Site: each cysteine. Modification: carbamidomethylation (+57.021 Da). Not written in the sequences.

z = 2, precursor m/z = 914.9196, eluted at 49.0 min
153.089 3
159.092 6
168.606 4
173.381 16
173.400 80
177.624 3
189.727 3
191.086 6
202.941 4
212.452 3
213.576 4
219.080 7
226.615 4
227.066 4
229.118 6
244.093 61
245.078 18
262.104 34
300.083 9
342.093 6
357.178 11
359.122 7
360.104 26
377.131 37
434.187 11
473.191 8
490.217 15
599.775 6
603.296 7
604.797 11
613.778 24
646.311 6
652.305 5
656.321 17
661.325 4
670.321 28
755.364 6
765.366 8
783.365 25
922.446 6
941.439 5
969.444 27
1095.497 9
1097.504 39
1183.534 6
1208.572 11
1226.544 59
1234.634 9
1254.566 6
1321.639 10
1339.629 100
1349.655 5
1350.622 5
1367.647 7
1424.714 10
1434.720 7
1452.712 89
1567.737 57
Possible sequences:
- MSGWLAHWQELLDQD - almost certain, 99%
PTMs: none
Error: -0.2 ppm
Explained intensity: 76%
Cleavages seen: 11 of 14
Taxon: Ferrimicrobium acidiphilum
Specificity: one end was not made by the enzyme
Residues the ladder does not order: M1-S2, G3-W4, Q14-D15
Fragment matches:
153.089 3 n/a
159.092 6 imm. W
168.606 4 n/a
173.381 16 n/a
173.400 80 n/a
177.624 3 n/a
189.727 3 n/a
191.086 6 a2
202.941 4 n/a
212.452 3 n/a
213.576 4 n/a
219.080 7 b2
226.615 4 n/a
227.066 4 n/a
229.118 6 internal LD
244.093 61 y2-H2O
245.078 18 y2-NH3
262.104 34 y2
300.083 9 n/a
342.093 6 n/a
357.178 11 internal LDQ
359.122 7 y3-H2O
360.104 26 y3-NH3
377.131 37 y3
434.187 11 n/a
473.191 8 y4-NH3
490.217 15 y4
599.775 6 n/a
603.296 7 y5
604.797 11 n/a
613.778 24 b10++
646.311 6 b6
652.305 5 n/a
656.321 17 n/a
661.325 4 n/a
670.321 28 b11++
755.364 6 a7
765.366 8 n/a
783.365 25 b7
922.446 6 n/a
941.439 5 n/a
969.444 27 b8
1095.497 9 n/a
1097.504 39 b9
1183.534 6 y9
1208.572 11 n/a
1226.544 59 b10
1234.634 9 n/a
1254.566 6 y10
1321.639 10 b11-H2O
1339.629 100 b11
1349.655 5 y11-H2O
1350.622 5 y11-NH3
1367.647 7 y11
1424.714 10 a12
1434.720 7 b12-H2O
1452.712 89 b12
1567.737 57 b13

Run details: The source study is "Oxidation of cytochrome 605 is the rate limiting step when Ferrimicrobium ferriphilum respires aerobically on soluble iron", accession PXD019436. Species: Ferrimicrobium acidiphilum DSM 19497. Sample details: run type: fraction series; strain: DSM 19497; material: cells; fraction: basic reverse phase fraction 03. Enzyme: trypsin. The instrument was Orbitrap Fusion, and the fragmentation method was HCD.